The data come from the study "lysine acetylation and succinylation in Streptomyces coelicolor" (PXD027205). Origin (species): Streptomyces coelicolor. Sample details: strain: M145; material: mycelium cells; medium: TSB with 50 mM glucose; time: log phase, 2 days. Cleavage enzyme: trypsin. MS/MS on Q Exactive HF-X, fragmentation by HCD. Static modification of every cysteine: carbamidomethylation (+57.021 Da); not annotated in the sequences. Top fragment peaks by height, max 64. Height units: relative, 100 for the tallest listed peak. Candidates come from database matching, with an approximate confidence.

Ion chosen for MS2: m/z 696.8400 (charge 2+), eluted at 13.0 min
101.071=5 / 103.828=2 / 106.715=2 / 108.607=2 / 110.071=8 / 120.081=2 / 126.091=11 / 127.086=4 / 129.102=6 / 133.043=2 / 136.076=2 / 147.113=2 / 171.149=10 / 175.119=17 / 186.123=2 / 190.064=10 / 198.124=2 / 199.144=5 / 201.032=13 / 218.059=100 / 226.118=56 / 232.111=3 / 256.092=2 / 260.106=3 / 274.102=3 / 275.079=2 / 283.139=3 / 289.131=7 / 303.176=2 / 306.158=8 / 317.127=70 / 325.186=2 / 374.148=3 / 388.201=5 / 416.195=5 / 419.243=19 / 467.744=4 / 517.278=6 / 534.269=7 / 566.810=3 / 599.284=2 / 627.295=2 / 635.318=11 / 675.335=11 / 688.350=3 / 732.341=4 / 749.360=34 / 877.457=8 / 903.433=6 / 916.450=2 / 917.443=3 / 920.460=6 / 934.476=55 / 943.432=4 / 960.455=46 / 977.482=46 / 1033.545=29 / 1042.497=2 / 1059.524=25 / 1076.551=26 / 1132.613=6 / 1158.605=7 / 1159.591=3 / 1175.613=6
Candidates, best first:
#1 GCVVGK[Carbamyl]NTDIMR (prob. 90%)
Modifications: carbamylation on K6
Elemental formula: C55H97N19O19S2
Precursor error: +0.4 ppm
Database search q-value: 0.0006
Source protein: Mannose-1-phosphate guanyltransferase (SCO1388, Q9KZP4)
Position in protein: 319-330
Residues the ladder does not order: G1-C2
Ions assigned: 133.043 (imm(C(cam))), 171.149 (VV-CO internal), 175.119 (y_1), 190.064 (a_2), 199.144 (VV internal), 218.059 (b_2), 232.111 (CV-CO internal), 260.106 (CV internal), 289.131 (a_3), 306.158 (y_2), 317.127 (b_3), 388.201 (a_4), 416.195 (b_4), 419.243 (y_3), 534.269 (y_4), 627.295 (b_6-NH3), 635.318 (y_5), 749.360 (y_6), 903.433 (y_7-NH3), 920.460 (y_7), 960.455 (y_8-NH3), 977.482 (y_8), 1059.524 (y_9-NH3), 1076.551 (y_9), 1175.613 (y_10)